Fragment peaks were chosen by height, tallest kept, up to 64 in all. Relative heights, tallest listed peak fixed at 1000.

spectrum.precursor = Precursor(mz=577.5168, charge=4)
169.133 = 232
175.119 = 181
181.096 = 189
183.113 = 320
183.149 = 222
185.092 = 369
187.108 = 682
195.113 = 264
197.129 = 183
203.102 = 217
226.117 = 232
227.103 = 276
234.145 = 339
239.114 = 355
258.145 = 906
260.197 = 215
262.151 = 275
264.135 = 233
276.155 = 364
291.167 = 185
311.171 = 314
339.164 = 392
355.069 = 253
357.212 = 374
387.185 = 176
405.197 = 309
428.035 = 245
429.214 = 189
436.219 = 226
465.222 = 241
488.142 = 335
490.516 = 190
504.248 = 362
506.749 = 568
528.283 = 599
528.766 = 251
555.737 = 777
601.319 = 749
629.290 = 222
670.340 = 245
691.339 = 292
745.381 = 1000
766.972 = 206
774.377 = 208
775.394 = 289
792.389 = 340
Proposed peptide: PPSGPPSATHTPFHQS(+79.97)PVEEK - 0.85; PPSGPPSATHT(+79.97)PFHQSPVEEK - 0.10
Modified residues: phosphorylation on S16 | Order taken from the database: S3-G4, P6-A8, T11-S16, P17-V18, E20-K21
Matched peaks, assuming the first:
  276.155 y_2 +EK
  405.197 y_3 +E
  203.102 y_3 2+
  601.319 y_5 +PV
  195.113 b_2 +PP
  339.164 b_4 +SG
  436.219 b_5 +P
  691.339 b_8 +PSA
  792.389 b_9 +T
  465.222 b_10 2+ +H
  258.145 y_2-H2O
  387.185 y_3-H2O
  670.340 y_6-H3PO4
  264.135 b_3-H2O
  774.377 b_9-H2O
  506.749 b_11-H2O 2+
  311.171 a_4

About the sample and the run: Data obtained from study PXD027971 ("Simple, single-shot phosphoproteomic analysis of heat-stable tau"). Species listed for the study: Macaca mulatta and Rattus norvegicus. The sample: material: dorsolateral prefrontal cortex; time: 28.6 years of age; age group: aged; extract: heat-stable fraction, TiO2 phosphopeptide enrichment. Digest: trypsin. Measurements were performed with Q Exactive as the instrument.